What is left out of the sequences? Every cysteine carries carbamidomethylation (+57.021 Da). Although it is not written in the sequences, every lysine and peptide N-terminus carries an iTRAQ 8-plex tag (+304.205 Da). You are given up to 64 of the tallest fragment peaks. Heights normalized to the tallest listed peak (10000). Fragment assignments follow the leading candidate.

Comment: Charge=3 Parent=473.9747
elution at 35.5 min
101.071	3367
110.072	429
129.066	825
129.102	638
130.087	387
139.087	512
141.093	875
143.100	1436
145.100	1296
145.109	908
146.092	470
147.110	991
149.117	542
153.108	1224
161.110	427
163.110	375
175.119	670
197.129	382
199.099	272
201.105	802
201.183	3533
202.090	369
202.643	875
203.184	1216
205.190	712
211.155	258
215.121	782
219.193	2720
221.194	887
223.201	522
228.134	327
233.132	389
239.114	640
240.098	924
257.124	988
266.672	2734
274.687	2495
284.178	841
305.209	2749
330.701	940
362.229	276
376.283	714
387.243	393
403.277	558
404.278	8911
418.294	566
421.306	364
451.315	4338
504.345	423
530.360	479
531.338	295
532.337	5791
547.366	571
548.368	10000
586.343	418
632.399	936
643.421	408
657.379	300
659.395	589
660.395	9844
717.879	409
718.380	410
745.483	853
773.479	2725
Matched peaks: 451.315 y1+ +K, 548.368 y2+ +P, 274.687 y2++, 404.278 b1+ +V, 532.337 b2+ +Q, 660.395 b3+ +Q, 773.479 b4+ +L, 530.360 y2-H2O+, 531.338 y2-NH3+, 376.283 a1+, 504.345 a2+, 632.399 a3+, 745.483 a4+, 197.129 internal VP, 257.124 internal QQ, 101.071 Imm-Q, 305.209 tag ion
ID: VQQLVPK (99%)
Mods: only the fixed ones
Formula: C51[13C]14H114N16[15N]2O16
Bonds covered: 6 of 6
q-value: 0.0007
Protein match: Alpha-actinin-4 (ACTN4, O43707)
Species: Homo sapiens
Observed mass: 1418.902 Da

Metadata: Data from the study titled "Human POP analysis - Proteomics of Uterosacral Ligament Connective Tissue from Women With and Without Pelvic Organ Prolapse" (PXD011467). Species of origin: Homo sapiens. The proteins underwent trypsin digestion. The instrument used was Q Exactive.